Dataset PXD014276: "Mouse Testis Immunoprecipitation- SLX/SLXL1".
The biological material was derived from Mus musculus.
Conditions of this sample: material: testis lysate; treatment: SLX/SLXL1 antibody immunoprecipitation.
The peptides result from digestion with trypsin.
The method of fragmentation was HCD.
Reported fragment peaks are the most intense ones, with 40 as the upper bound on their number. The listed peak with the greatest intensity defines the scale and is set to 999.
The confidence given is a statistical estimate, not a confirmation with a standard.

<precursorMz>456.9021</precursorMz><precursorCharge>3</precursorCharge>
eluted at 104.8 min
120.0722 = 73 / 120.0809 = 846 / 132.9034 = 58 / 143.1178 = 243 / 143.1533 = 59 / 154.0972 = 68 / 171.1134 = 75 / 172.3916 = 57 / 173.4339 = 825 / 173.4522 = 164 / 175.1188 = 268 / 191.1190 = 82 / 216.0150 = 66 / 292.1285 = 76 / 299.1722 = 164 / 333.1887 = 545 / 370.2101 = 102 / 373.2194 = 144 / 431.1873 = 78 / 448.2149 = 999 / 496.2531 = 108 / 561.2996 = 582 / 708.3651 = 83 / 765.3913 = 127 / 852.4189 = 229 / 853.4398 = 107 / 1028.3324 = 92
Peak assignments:
y1 +R: 175.1188
y3 +SA: 333.1887
y4 +D: 448.2149
y5 +I: 561.2996
y6 +F: 708.3651
y7 +G: 765.3913
y8 +S: 852.4189
b2 +AV: 171.1134
b3 +Q: 299.1722
b4 +A: 370.2101
y4-NH3: 431.1873
a2: 143.1178
internal FSG: 292.1285
imm. F: 120.0809
Putative peptide: AVQAFSGFIDSAR
Conf.: 0.99
Other contenders: none in contention
PTMs: none
Elemental formula: C61H93N17O19
Calculated mass: 1367.6834 Da
Precursor error: +0.8 ppm
Bonds covered: 10 of 12
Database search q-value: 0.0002
Species: Mus musculus
Order not fixed by the main ion series: A1-V2, S11-A12